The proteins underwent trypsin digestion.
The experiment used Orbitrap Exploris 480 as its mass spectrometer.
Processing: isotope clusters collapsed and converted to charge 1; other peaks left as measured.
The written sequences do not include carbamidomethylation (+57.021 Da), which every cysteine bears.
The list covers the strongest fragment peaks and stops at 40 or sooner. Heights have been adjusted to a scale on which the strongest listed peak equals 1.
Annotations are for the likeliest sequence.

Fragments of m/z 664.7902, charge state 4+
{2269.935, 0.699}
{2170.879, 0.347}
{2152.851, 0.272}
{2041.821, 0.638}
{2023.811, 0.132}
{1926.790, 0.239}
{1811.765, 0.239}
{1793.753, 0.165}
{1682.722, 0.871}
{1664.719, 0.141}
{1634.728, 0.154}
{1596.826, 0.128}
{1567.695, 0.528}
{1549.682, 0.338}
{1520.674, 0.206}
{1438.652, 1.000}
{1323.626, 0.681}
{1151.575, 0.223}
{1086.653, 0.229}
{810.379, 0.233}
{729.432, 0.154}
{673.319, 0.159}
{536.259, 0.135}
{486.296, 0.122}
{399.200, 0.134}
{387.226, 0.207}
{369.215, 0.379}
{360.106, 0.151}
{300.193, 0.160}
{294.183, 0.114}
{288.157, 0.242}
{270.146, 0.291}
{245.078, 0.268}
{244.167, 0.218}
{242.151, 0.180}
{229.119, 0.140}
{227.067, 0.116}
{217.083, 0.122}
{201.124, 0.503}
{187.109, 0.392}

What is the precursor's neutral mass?
The calculation (m/z − 1.00728) × 4 returns 2655.132 Da.

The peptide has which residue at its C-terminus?
It is glycine (G).

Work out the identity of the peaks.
{"y4": 399.200, "y5": 536.259, "y6": 673.319, "y7": 810.379, "y10": 1151.575, "y12": 1323.626, "y13": 1438.652, "y14": 1567.695, "y15": 1682.722, "y16": 1811.765, "y17": 1926.790, "y18": 2041.821, "y19": 2170.879, "y20": 2269.935, "b2": 187.109, "b3": 288.157, "b4": 387.226, "b5": 486.296, "y14-H2O": 1549.682, "y15-H2O": 1664.719, "y16-H2O": 1793.753, "y18-H2O": 2023.811, "y19-H2O": 2152.851, "b3-H2O": 270.146, "b4-H2O": 369.215, "int(VT)": 201.124, "int(ED-CO)": 217.083, "int(ED-H2O)": 227.067, "int(VE)": 229.119, "int(ED)": 245.078, "int(VTV)": 300.193, "int(EDD)": 360.106}

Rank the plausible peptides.
SVTVVEDDEDEDGDDLLHHHHVSG
Estimated confidence: 99%

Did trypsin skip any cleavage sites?
None were missed.

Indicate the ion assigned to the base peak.
m/z 1438.652, ion y13, the last 13 residues (DGDDLLHHHHVSG), charge 1+.

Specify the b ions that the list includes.
b2, b3, b4 and b5.